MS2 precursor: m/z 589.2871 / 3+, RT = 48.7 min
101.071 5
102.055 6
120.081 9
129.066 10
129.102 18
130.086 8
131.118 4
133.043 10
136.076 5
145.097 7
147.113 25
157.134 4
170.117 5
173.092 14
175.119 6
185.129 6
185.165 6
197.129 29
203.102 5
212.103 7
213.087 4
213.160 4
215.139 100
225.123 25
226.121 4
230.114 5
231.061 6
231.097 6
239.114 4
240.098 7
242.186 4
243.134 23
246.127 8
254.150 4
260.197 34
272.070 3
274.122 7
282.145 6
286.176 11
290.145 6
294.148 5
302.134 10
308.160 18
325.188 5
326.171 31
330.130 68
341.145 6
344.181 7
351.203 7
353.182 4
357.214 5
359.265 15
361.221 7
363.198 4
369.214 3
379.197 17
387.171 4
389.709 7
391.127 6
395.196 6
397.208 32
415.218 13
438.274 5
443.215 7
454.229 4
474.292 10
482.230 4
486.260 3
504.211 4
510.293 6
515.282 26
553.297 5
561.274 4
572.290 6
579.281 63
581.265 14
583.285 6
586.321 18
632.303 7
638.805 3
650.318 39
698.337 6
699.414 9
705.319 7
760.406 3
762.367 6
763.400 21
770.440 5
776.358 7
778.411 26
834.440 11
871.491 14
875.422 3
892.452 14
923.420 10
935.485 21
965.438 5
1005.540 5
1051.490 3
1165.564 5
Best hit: ELGATEC[Carbamidomethyl]INPQDYKK (99%)
Calculated monoisotopic mass: 1764.8352 Da | Mass error: +2.4 ppm | Explained intensity: 33% | Cleavages seen: 9 of 14 | Precursor neutral mass: 1764.839 Da
Fragment matches: 101.07 -> imm Q, 102.06 -> a1, 129.10 -> y1-18, 130.09 -> y1-17, 133.04 -> imm C(cam), 136.08 -> imm Y, 147.11 -> y1, 212.10 -> internal-GAT-18, 215.14 -> a2, 225.12 -> b2-18, 230.11 -> internal-GAT, 243.13 -> b2, 282.15 -> b3-18, 302.13 -> internal-ATE, 325.19 -> internal-INP, 341.15 -> internal-PQD, 353.18 -> b4-18, 389.71 -> y6^2+, 391.13 -> internal-TEC[Carbamidomethyl], 438.27 -> y3, 454.23 -> b5-18, 504.21 -> internal-TEC[Carbamidomethyl]I, 553.30 -> y4, 583.29 -> y9^2+, 632.30 -> internal-PQDYK, 638.81 -> y10-18^2+, 698.34 -> y11^2+, 760.41 -> y6-18, 762.37 -> y13^2+, 778.41 -> y6, 875.42 -> y7-17, 892.45 -> y7, 1005.54 -> y8, 1165.56 -> y9

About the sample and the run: Species listed for the study: Homo sapiens and Mus musculus. Experimental condition: material: pancreatic islets. Protease for the digest: trypsin. The instrument in this experiment was Q Exactive; ions were fragmented by HCD.